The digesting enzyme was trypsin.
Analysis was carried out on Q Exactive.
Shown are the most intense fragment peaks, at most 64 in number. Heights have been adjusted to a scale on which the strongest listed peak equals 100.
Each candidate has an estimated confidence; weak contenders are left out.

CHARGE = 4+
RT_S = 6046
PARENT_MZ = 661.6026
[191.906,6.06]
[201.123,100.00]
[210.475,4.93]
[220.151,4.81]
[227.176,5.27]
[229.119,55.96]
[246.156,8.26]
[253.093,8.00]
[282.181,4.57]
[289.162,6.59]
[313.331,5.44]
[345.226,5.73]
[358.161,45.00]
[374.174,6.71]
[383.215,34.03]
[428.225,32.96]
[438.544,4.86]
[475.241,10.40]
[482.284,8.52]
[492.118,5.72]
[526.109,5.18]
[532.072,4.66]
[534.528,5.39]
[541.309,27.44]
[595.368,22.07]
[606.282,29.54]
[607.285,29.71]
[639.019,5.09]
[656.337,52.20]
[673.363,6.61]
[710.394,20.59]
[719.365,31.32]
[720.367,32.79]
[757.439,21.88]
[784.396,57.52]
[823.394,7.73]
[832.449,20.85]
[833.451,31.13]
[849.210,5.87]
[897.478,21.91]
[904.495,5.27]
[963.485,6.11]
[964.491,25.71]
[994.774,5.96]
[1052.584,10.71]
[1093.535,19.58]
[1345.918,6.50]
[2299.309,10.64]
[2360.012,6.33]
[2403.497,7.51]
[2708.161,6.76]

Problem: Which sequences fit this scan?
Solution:
#1 RGVDLDQLLDLTHDQLTDLVHAR (firm, 99%)

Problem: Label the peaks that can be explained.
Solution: 246.156 = y2+ | 383.215 = y3+ | 428.225 = b4+ | 482.284 = y4+ | 541.309 = b5+ | 595.368 = y5+ | 656.337 = b6+ | 710.394 = y6+ | 784.396 = b7+ | 897.478 = b8+ | 1052.584 = y9+

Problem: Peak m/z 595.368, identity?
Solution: The peak at m/z 595.368 comes from y5+, that is, the last 5 residues (LVHAR), charge 1+.